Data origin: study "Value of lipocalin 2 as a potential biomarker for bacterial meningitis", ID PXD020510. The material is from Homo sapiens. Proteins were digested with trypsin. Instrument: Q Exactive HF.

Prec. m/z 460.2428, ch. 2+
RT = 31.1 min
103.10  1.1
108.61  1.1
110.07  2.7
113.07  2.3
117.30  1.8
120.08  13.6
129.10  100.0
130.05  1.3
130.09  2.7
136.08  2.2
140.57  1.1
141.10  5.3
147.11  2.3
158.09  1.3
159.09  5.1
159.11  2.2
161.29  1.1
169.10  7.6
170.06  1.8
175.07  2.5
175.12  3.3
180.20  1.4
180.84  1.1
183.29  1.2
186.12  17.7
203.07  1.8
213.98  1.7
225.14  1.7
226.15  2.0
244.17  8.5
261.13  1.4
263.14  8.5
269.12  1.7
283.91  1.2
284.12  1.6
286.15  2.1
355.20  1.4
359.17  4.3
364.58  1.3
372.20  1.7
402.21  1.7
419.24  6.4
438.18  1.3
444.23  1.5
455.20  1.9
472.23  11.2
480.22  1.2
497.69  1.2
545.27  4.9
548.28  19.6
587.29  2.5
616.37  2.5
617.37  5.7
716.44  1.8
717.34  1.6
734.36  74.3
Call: GKWERPF
Confidence in the match: 0.90
Modifications: none; Chemical formula: C44H62N12O10; Calculated monoisotopic mass: 918.4712 Da; Error: -0.2 ppm; Share of listed intensity explained: 48%; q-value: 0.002; Measured neutral mass: 918.471 Da; Cleavage: one end was not made by the enzyme
Interpreted peaks:
103.10  1.1 "?"
108.61  1.1 "?"
110.07  2.7 "?"
113.07  2.3 "?"
117.30  1.8 "?"
120.08  13.6 "imm F"
129.10  100.0 "?"
130.05  1.3 "?"
130.09  2.7 "?"
136.08  2.2 "?"
140.57  1.1 "?"
141.10  5.3 "?"
147.11  2.3 "?"
158.09  1.3 "?"
159.09  5.1 "imm W"
159.11  2.2 "?"
161.29  1.1 "?"
169.10  7.6 "b(2)-NH3"
170.06  1.8 "?"
175.07  2.5 "?"
175.12  3.3 "?"
180.20  1.4 "?"
180.84  1.1 "?"
183.29  1.2 "?"
186.12  17.7 "b(2)"
203.07  1.8 "?"
213.98  1.7 "?"
225.14  1.7 "?"
226.15  2.0 "?"
244.17  8.5 "?"
261.13  1.4 "?"
263.14  8.5 "y(2)"
269.12  1.7 "?"
283.91  1.2 "?"
284.12  1.6 "?"
286.15  2.1 "int. ER"
355.20  1.4 "?"
359.17  4.3 "y(5)-NH3++"
364.58  1.3 "?"
372.20  1.7 "b(3)"
402.21  1.7 "y(3)-NH3"
419.24  6.4 "y(3)"
438.18  1.3 "?"
444.23  1.5 "?"
455.20  1.9 "?"
472.23  11.2 "int. WER"
480.22  1.2 "?"
497.69  1.2 "?"
545.27  4.9 "?"
548.28  19.6 "y(4)"
587.29  2.5 "?"
616.37  2.5 "?"
617.37  5.7 "?"
716.44  1.8 "?"
717.34  1.6 "y(5)-NH3"
734.36  74.3 "y(5)"